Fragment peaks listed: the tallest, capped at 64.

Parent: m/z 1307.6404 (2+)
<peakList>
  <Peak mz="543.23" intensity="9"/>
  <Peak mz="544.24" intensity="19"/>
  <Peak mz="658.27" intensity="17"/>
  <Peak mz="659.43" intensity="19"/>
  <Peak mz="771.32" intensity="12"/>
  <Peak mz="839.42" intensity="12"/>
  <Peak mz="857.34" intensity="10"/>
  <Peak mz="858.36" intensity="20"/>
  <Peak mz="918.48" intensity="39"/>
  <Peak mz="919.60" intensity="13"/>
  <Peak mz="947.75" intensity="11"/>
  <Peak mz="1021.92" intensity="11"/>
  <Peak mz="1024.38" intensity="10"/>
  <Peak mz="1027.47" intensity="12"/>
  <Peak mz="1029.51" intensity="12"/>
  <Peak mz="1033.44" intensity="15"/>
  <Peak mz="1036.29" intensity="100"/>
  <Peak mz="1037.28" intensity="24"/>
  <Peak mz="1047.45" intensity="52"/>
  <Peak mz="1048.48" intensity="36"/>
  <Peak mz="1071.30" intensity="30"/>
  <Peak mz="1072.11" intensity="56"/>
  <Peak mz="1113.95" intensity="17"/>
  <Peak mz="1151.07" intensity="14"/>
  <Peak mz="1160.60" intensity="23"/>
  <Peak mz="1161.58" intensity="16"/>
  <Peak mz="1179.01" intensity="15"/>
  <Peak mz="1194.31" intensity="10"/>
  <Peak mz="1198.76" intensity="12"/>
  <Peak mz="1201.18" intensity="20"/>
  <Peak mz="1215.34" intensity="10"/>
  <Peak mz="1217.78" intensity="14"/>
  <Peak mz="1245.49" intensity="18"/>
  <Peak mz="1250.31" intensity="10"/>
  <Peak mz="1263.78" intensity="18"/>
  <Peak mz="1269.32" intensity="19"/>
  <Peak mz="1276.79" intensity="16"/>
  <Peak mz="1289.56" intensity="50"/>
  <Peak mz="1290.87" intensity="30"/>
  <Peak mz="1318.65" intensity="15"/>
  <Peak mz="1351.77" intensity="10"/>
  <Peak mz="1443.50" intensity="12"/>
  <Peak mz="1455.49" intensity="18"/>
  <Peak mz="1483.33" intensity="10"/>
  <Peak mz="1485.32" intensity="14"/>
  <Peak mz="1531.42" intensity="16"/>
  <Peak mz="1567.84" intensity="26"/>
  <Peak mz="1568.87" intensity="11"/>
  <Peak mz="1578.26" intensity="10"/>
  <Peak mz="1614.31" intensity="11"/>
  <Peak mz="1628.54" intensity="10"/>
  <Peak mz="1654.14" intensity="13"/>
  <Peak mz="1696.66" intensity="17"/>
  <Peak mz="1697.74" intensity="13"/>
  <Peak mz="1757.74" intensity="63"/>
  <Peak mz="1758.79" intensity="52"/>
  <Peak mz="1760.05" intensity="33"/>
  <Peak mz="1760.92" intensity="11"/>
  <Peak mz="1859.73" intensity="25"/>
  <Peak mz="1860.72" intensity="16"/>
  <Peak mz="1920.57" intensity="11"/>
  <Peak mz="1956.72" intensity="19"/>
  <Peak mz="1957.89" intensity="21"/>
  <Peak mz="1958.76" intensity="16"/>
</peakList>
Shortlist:
1. TLEEAPDTPEEIEIEFLN(deam)GEPIK (probable, 95%)
Formula: C116H180N24O44
Monoisotopic mass: 2613.2585 Da
Mass error: +3.0 ppm
Matched intensity: 48%
Protein: Argininosuccinate synthase (argG, A0A1H0N1J3)
Protein positions: 209-231
Neutral mass: 2613.266 Da
Ions assigned: 543.23 -> y5 | 544.24 -> b5 | 658.27 -> y6 | 771.32 -> y7 | 839.42 -> b8-H2O | 857.34 -> b8 | 918.48 -> y8 | 919.60 -> y8 M+1 | 1029.51 -> y9-H2O | 1036.29 -> y18²⁺ | 1047.45 -> y9 | 1048.48 -> y9 M+1 | 1071.30 -> y19²⁺ | 1160.60 -> y10 | 1161.58 -> y10 M+1 | 1289.56 -> y11 | 1567.84 -> b14 | 1568.87 -> b14 M+1 | 1696.66 -> b15 | 1697.74 -> b15 M+1 | 1757.74 -> y15 | 1758.79 -> y15 M+1

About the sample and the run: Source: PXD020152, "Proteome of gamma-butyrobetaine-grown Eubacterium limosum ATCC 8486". Sample: Eubacterium limosum. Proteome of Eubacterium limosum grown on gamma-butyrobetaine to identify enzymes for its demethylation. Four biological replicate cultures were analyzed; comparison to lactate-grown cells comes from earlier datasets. Enzymatic digestion was performed using trypsin. Note that the instrument was Orbitrap Fusion. The fragment scans are low resolution (about ±0.5 m/z).